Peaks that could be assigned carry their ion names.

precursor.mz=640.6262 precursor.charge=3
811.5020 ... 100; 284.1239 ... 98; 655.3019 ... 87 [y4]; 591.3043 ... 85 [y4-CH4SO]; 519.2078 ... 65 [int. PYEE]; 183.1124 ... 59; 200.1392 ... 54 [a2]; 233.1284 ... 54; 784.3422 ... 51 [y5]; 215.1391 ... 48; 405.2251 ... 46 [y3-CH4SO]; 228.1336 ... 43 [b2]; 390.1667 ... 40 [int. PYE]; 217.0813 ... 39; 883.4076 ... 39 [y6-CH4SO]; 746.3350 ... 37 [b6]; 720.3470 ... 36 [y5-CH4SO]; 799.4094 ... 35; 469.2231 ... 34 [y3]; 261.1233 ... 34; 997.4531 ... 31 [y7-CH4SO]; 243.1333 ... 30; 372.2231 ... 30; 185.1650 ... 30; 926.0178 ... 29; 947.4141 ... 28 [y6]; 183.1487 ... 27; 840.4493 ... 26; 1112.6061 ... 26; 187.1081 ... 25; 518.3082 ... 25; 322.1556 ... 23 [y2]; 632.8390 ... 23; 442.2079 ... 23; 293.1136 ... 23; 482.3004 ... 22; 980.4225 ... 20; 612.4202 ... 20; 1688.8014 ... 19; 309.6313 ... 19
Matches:
1. QVPYEELNYEWFM[Oxidation]R [99%]
Precursor mass error: +0.4 ppm
Bonds covered: 7 of 13
Protein's organism: Chlorobaculum tepidum
Neutral mass: 1918.857 Da
Stretches of unproven order: Q1-V2, P3-E6, L7-N8, M13-R14

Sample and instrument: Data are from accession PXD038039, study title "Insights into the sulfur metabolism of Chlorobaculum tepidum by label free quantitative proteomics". The sample analysed here came from Chlorobaculum tepidum TLS. Sample details: material: whole cell lysate; time: 40 hours post incubation. The peptides come from proteins digested with trypsin. Fragmented using HCD.